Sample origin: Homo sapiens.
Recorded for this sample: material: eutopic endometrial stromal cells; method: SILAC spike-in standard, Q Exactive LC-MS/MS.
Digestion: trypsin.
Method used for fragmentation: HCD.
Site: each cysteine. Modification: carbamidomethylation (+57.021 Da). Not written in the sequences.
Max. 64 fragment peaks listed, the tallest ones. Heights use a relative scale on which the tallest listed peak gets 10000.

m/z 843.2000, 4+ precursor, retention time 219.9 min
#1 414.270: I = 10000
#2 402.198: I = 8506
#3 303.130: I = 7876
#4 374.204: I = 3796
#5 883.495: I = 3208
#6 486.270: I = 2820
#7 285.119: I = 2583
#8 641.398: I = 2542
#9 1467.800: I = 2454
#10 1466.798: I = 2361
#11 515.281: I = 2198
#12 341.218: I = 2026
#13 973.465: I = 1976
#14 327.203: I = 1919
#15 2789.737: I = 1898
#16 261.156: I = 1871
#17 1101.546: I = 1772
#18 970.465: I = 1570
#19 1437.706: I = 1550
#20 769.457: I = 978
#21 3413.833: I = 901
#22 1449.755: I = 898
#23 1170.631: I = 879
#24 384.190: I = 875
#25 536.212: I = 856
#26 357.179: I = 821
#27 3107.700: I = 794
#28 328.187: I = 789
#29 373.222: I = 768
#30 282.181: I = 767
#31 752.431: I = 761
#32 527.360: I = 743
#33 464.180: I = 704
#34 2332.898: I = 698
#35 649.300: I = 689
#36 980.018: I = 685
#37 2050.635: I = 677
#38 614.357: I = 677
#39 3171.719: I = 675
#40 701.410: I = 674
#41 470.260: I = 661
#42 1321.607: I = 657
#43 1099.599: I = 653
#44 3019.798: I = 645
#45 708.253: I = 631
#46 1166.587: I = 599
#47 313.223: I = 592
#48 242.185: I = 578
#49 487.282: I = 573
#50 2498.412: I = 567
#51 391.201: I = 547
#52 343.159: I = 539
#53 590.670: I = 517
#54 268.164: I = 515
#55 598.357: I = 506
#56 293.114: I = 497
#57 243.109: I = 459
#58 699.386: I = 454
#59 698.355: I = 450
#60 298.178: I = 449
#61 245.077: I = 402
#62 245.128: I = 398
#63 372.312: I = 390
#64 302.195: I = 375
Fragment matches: 414.27: y4+, 402.20: b4+, 303.13: b3+, 374.20: a4+, 883.50: y8+, 285.12: b3-H2O+, 641.40: y6+, 1467.80: y14+ 13C, 1466.80: y14+, 515.28: b5+, 341.22: int LGGL, 327.20: int NVI, 769.46: y7+, 1449.76: y14-NH3+, 384.19: b4-H2O+, 357.18: int ELGG, 328.19: int IVD, 752.43: y7-NH3+, 527.36: y5+, 614.36: b6+, 1321.61: b13+, 242.19: int LK, 268.16: int PVA, 243.11: int QN, 298.18: int PTV, 245.08: int DE
Interpretation: STNVIVDSGGFDELGGLLKPTVASQNQNLPVAK with an M+1 precursor (90%)
Modified residues: none
Elemental formula: C147H242N40O50
Calculated monoisotopic mass: 3367.7623 Da
Share of listed intensity explained: 64%
Taxon: Homo sapiens
Residues the ladder does not order: S1-N3, D7-E13, L14-K19, P20-Q25, P30-K33